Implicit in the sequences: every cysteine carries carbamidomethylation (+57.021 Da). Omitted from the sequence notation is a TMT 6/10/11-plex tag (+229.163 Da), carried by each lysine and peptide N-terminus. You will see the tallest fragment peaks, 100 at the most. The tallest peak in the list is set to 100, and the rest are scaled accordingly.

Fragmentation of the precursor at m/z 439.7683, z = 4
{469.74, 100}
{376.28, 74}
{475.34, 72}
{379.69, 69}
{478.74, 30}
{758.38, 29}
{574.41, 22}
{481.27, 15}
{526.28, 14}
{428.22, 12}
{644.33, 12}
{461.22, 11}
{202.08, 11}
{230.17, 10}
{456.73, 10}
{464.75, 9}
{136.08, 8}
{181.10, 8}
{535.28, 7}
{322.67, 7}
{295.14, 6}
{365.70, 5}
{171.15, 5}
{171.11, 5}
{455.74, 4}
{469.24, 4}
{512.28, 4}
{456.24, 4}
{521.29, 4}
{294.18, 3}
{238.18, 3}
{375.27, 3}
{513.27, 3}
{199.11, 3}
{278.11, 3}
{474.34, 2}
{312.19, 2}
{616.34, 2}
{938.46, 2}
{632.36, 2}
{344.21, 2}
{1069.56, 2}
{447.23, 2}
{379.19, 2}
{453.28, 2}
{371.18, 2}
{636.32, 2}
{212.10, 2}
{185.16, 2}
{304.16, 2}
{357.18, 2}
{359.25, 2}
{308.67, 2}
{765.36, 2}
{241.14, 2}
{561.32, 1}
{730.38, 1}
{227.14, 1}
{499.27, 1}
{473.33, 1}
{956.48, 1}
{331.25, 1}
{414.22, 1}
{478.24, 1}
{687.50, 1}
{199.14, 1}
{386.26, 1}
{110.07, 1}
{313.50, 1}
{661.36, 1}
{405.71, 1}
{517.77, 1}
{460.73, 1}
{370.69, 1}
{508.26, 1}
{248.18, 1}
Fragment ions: y1 +K 376.28, y2 +V 475.34, y2²⁺ 238.18, y3 +V 574.41, y4 +I 687.50, b1 +N 344.21, b2 +H 481.27, b2²⁺ 241.14, b3 +Y 644.33, b3²⁺ 322.67, b4 +N 758.38, b4²⁺ 379.69, b5²⁺ +P 428.22, b6 +T 956.48, b6²⁺ 478.74, b7 +L 1069.56, b7²⁺ 535.28, y1-NH3 359.25, b4-H2O²⁺ 370.69, b4-NH3²⁺ 371.18, b6-H2O 938.46, b6-H2O²⁺ 469.74, b7-H2O²⁺ 526.28, b9-H2O²⁺ 632.36, a2 453.28, a3 616.34, a4 730.38, internal PT-CO 171.11, internal VV-CO 171.15, internal PT-H2O 181.10, internal PT 199.11, internal VV 199.14, internal NP 212.10, internal YN 278.11, internal PTL-H2O 294.18, internal PTL 312.19, imm(H) 110.07, imm(Y) 136.08, intact tag 230.17
Candidate peptides:
- NHYNPTLIVVK, probability 0.99
Modifications: only the fixed ones; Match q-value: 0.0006; Stretches of unproven order: none

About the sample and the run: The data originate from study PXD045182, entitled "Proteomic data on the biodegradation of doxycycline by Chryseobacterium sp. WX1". Species sampled: Chryseobacterium sp. P567. A doxycycline-degrading bacterium, Chryseobacterium sp. WX1, was studied to understand the molecular basis of doxycycline degradation. Cells were grown in triplicate in degradation medium with or without doxycycline (50 mg/L) for 24 h, and proteomes were compared by TMT-labelled quantitative proteomics, with the pooled TMT sample fractionated into 14 runs. Sample conditions: strain: WX1; material: cells; time: 24 h; medium: doxycycline degradation medium. The protease here was trypsin. The instrument was Orbitrap Exploris 480, and the fragmentation method was HCD.